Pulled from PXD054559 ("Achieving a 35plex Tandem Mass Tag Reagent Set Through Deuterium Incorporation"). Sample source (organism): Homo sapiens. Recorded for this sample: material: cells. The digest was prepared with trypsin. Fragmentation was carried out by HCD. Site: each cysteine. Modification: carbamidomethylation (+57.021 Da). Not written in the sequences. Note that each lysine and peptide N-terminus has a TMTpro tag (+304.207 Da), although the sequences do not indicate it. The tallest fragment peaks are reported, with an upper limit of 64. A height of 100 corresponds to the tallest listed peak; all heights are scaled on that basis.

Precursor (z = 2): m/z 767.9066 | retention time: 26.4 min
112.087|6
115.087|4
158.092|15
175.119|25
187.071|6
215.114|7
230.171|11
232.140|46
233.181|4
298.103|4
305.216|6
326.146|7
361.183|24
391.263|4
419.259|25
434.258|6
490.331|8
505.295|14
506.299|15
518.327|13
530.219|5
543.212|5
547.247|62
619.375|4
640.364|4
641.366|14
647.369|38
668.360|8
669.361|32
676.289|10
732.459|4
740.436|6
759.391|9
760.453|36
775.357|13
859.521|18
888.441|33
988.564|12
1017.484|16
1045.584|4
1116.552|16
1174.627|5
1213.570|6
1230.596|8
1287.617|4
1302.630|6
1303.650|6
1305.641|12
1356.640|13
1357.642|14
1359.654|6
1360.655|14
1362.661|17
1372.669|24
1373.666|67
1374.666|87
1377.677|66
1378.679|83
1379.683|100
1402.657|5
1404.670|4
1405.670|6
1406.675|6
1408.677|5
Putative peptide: NVELVEGEEGR
ID confidence: 99%
Next best: none found
Monoisotopic mass: 1533.7959 Da
Explained intensity: 40%
Protein match: Hexokinase-2 (HK2, P52789)
Protein's organism: Homo sapiens
Precursor neutral mass: 1533.799 Da
Residues whose order the peaks leave open: none
Ions assigned:
- 547.247: y5
- 232.140: y2
- 647.369: b3
- 760.453: b4
- 888.441: y8
- 419.259: b1
- 175.119: y1
- 361.183: y3
- 859.521: b5
- 1017.484: y9
- 1116.552: y10
- 158.092: y1-NH3
- 518.327: b2
- 775.357: y7
- 988.564: b6
- 676.289: y6
- 759.391: parent-NH3++
- 490.331: a2
- 215.114: y2-NH3
- 112.087: immonium R-NH3
- 305.216: intact tag
- 1174.627: b8
- 530.219: y5-NH3
- 391.263: a1
- 619.375: a3
- 732.459: a4
- 1045.584: b7